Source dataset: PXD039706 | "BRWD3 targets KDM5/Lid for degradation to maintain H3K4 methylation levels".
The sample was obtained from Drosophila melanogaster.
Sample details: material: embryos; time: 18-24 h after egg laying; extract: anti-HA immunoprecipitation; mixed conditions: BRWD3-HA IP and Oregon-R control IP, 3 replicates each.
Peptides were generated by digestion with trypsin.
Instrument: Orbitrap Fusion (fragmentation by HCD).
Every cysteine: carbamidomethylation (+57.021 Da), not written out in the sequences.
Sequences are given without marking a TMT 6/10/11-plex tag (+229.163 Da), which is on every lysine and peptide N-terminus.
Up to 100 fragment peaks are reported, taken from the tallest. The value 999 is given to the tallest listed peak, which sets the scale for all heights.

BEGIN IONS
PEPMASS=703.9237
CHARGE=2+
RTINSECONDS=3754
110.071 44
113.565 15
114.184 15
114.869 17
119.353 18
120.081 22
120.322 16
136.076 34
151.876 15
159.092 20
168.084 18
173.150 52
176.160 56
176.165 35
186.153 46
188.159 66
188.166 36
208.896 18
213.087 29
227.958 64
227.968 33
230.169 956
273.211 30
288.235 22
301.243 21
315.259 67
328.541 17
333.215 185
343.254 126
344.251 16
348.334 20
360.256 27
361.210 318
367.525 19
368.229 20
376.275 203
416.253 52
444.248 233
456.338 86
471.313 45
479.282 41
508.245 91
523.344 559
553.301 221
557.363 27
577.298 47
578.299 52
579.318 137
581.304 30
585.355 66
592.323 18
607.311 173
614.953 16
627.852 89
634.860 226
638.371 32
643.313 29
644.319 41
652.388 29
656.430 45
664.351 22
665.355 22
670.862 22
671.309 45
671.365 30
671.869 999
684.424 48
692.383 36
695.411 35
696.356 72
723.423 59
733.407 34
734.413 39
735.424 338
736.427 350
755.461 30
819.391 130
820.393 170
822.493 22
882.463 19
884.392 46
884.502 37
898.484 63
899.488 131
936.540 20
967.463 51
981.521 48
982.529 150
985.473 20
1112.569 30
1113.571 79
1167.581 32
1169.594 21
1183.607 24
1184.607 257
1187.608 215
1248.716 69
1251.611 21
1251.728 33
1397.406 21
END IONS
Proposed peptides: {"IQNVAEFK": "secure"}
Modifications: only the fixed ones | Chemical formula: C59[13C]8H109N13[15N]2O17 | Monoisotopic mass: 1405.8335 Da | Precursor mass error: -0.5 ppm | Cleavages seen: 7 of 7 | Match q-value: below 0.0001 | From protein: Enhancer of mRNA-decapping protein 4 homolog (Ge-1, Q9VKK1) | Location: 473-480 | Species: Drosophila melanogaster | Neutral mass: 1405.833 Da
Interpreted peaks: 230.17 [whole tag] | 523.34 [y2] | 376.28 [y1] | 343.25 [b1] | 315.26 [a1] | 585.36 [b3] | 723.42 [y4] | 684.42 [b4] | 656.43 [a4] | 471.31 [b2] | 884.50 [b6] | 695.41 [parent-17(2+)] | 755.46 [b5] | 652.39 [y3] | 557.36 [a3] | 822.49 [y5] | 120.08 [Imm-F] | 936.54 [y6]